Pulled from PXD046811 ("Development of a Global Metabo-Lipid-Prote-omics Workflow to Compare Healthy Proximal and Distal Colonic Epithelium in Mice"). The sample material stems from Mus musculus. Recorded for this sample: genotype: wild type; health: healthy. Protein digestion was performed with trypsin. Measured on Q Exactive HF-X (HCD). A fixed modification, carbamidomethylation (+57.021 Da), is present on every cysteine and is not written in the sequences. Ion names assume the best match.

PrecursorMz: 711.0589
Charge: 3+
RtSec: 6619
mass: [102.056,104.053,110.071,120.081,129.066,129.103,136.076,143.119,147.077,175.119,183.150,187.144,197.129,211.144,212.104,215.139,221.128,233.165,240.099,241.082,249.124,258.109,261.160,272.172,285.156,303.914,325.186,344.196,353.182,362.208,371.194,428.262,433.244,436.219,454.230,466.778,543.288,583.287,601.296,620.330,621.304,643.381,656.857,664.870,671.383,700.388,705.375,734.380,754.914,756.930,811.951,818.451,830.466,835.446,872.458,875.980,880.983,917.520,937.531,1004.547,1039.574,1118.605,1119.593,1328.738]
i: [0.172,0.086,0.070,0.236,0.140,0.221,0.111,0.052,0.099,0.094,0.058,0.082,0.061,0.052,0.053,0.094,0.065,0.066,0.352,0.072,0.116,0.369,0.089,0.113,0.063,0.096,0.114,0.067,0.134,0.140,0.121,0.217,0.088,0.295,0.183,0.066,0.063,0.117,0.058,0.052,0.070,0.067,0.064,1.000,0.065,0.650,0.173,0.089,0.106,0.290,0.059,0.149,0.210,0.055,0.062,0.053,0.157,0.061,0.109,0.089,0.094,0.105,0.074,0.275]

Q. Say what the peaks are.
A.
  102.056 a1
  120.081 imm F
  175.119 y1
  183.150 int(PL-CO)
  187.144 int(LT-CO)
  197.129 int(VP)
  211.144 int(PL)
  215.139 int(LT)
  221.128 int(TF-CO)
  233.165 int(FL-CO)
  240.099 b2-H2O
  241.082 b2-NH3
  249.124 int(TF)
  258.109 b2
  261.160 int(FL)
  272.172 y2
  325.186 int(PLN)
  344.196 int(LTF-H2O)
  353.182 b3-H2O
  362.208 int(LTF)
  371.194 b3
  428.262 y4
  433.244 int(TFLA)
  454.230 b4-H2O
  543.288 y5
  601.296 b5-H2O
  664.870 y12 2+
  671.383 y6
  700.388 y13 2+
  705.375 precursor-NH3 3+
  756.930 y14 2+
  818.451 y7
  830.466 y15 2+
  872.458 b16-NH3 2+
  880.983 y16 2+
  917.520 y8
  937.531 y17 2+
  1004.547 y9
  1118.605 y10
  1328.738 y12

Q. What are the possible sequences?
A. EQLTFLAPLNSVFKDGVPR
Confidence: 99%